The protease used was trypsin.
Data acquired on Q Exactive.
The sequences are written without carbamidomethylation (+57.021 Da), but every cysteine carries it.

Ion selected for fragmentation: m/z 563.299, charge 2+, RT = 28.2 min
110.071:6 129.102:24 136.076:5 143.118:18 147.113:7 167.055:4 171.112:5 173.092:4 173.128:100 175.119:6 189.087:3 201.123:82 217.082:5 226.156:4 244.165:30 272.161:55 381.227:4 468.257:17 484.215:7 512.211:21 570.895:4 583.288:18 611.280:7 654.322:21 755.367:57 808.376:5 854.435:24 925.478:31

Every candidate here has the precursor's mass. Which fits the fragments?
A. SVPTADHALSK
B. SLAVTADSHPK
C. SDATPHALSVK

Choice B (SLAVTADSHPK). Ion matches (b and y): 1 for A, 11 for B and 1 for C.

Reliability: very high
Annotation: 147.11 [y1], 244.17 [y2], 381.23 [y3], 468.26 [y4], 583.29 [y5], 654.32 [y6], 755.37 [y7], 854.44 [y8], 925.48 [y9], 201.12 [b2], 272.16 [b3], 129.10 [y1-H2O], 226.16 [y2-H2O], 173.13 [a2], 143.12 [int. AV-CO], 171.11 [int. AV], 173.09 [int. TA], 110.07 [Imm-H]